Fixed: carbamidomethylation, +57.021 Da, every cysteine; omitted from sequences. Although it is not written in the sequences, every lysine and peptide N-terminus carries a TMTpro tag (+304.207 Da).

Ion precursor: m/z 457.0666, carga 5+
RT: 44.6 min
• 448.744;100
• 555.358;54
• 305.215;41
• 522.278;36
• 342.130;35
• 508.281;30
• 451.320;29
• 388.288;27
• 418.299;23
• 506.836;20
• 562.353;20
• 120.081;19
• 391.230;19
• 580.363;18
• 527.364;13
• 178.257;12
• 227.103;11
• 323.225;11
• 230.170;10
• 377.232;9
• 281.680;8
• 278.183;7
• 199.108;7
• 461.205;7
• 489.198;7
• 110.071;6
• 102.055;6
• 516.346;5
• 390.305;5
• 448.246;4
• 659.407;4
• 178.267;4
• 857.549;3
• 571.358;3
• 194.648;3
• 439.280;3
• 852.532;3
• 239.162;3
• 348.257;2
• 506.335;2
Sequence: LHPEDFPEKEK
Probability: 0.99
Precursor error: +1.3 ppm
Cleavages seen: 9 of 10
From protein: NADH dehydrogenase [ubiquinone] 1 subunit C2 (Ndufc2, Q9CQ54)
Location: 96-106
Taxon: Mus musculus
Measured neutral mass: 2280.297 Da
Assignments:
451.32 → y_1
580.36 → y_2
506.84 → y_3^2
571.36 → y_4^2
418.30 → b_1
555.36 → b_2
278.18 → b_2^2
391.23 → b_4^2
448.74 → b_5^2
522.28 → b_6^2
562.35 → y_2-H2O
281.68 → y_2-H2O^2
390.31 → a_1
527.36 → a_2
199.11 → int. PE-CO
227.10 → int. PE
342.13 → int. PED
489.20 → int. PEDF
659.41 → int. PEK
102.06 → E immonium
110.07 → H immonium
120.08 → F immonium
305.22 → cleaved tag

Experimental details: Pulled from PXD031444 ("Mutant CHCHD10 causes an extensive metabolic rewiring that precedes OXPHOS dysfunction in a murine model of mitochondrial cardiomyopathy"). The sample was sourced from Mus musculus. Conditions of this sample: material: heart. Protease for the digest: trypsin. Instrument and fragmentation method: Orbitrap Fusion Lumos, HCD.